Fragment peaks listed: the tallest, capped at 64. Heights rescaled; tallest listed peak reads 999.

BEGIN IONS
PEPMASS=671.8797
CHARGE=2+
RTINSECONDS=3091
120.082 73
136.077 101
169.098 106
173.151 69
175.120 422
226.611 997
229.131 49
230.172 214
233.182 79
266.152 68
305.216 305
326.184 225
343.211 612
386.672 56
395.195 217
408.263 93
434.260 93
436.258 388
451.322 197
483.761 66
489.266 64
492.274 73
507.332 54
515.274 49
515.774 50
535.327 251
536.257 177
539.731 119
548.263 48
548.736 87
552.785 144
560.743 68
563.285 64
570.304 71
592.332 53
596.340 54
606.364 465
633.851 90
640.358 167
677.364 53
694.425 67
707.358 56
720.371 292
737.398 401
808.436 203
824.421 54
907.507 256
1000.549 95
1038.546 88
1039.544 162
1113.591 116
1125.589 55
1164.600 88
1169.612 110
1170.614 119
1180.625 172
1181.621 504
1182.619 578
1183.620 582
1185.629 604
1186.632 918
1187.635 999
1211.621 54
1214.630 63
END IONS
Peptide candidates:
1. [TMTpro]-MVAPPAEPAR (confidence 99%)
Calculated mass: 1341.7399 Da; Precursor error: +3.6 ppm; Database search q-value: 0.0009; Protein match: LIM domain-binding protein 1 (Ldb1, P70662); Precursor neutral mass: 1341.745 Da
Matched peaks: 175.120 (y1), 343.211 (y3), 737.398 (y7), 808.436 (y8), 907.507 (y9), 436.258 (b1), 535.327 (b2), 606.364 (b3), 1000.549 (b7), 229.131 (y2-NH3), 326.184 (y3-NH3), 720.371 (y7-NH3), 408.263 (a1), 507.332 (a2), 266.152 (internal-APP), 395.195 (internal-PPAE), 563.285 (internal-PPAEPA), 305.216 (tag ion)

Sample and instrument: The sample was taken from Mus musculus. Sample details: run type: fraction series; material: neocortex; fraction: basic pH fraction 64. Cleaved with trypsin. Run on Orbitrap Exploris 480, fragmented with HCD.